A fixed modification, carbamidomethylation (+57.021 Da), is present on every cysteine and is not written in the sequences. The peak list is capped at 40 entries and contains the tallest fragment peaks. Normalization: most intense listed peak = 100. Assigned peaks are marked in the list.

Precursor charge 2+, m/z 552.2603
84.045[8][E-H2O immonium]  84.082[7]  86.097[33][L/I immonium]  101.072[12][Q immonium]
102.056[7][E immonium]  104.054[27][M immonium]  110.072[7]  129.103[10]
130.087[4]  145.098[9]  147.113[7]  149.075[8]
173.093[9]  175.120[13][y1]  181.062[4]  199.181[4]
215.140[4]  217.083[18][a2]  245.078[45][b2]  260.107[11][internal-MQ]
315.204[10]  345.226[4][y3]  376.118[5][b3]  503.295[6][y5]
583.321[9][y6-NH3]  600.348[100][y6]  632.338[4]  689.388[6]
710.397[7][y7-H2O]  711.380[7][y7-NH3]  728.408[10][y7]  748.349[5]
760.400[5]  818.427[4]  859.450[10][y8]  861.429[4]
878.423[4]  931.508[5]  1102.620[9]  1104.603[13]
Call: DEMQPGTGIR
Posterior probability: 99%
Elemental formula: C44H74N14O17S | Calculated monoisotopic mass: 1102.5077 Da | Bonds covered: 6 of 9 | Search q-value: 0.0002 | Source protein: Preprotein translocase subunit YajC (SRIMR7_34230, A0ABY3ZA70) | Position in protein: 35-44

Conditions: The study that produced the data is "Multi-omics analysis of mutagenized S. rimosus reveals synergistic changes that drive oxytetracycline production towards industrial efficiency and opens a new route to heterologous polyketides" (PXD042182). Species: Streptomyces rimosus subsp. rimosus. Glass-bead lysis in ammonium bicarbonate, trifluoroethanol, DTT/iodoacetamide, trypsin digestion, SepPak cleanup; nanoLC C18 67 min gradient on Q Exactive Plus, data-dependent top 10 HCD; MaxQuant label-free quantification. Sample details: material: cells. Protein cleavage by trypsin. Where isotope peaks gave a fragment's charge, it was converted to its singly charged m/z.